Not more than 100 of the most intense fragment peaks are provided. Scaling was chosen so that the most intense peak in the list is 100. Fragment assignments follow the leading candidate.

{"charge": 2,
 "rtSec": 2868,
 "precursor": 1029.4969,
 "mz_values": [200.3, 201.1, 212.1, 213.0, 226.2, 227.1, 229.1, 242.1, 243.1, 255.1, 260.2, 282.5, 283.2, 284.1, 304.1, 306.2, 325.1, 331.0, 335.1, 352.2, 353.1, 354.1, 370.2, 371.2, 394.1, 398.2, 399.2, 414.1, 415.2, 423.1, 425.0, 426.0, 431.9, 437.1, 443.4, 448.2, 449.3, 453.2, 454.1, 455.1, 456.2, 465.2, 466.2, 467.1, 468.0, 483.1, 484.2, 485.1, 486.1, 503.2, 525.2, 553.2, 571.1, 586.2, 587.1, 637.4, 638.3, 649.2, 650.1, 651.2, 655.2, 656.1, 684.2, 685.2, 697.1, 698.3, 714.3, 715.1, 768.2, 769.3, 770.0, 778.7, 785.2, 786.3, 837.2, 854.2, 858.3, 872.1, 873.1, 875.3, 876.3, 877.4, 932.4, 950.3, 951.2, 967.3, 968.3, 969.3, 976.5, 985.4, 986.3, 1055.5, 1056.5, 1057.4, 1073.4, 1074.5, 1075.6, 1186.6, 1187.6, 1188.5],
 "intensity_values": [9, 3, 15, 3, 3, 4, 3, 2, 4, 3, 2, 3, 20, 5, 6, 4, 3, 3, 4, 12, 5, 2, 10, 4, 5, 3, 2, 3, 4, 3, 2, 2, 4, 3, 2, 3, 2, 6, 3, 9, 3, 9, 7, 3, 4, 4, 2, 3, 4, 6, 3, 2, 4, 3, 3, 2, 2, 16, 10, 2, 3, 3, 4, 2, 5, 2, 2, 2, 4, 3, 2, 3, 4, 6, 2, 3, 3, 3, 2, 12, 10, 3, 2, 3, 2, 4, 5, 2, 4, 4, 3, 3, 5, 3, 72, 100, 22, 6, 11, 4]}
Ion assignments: 306.2 -> y2 +MR, 453.2 -> y3 +F, 649.2 -> y5 +PV, 875.3 -> y7 +PE, 976.5 -> y8 +T, 1073.4 -> y9 +P, 1186.6 -> y10 +I, 200.3 -> b2 +AQ, 331.0 -> b3 +M, 503.2 -> b5 +GD, 714.3 -> b7 +PN, 785.2 -> b8 +A, 985.4 -> b10 +SI, 1055.5 -> y9-H2O, 370.2 -> b4-H2O, 485.1 -> b5-H2O, 486.1 -> b5-NH3, 768.2 -> b8-NH3, 854.2 -> b9-H2O, 967.3 -> b10-H2O, 968.3 -> b10-NH3, 969.3 -> b10-NH3 13C, 986.3 -> b10 13C
Peptide candidates:
1. AQMGDPNASIPTPEPVFMR (high)
Mods: none | Molecular formula: C89H140N24O28S2 | Calculated mass: 2056.9710 Da | Error: +4.0 ppm | Bond coverage: 12 of 18 | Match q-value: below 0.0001 | Source protein: Urease subunit alpha (ureC, P77837) | Protein's organism: Bacillus subtilis | Neutral mass: 2056.979 Da

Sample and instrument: This sample is of Bacillus subtilis subsp. subtilis NCIB 3610 = ATCC 6051 = DSM 10 origin. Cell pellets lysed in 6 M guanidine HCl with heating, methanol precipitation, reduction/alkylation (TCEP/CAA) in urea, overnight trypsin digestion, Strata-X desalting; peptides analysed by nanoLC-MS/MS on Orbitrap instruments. Sample details: strain: NCIB 3610; material: pellicle biofilm cells; time: 28 h. Enzyme: trypsin. Tandem mass spectra were obtained by HCD. Fragments were measured at unit resolution, so match them within 0.5 m/z.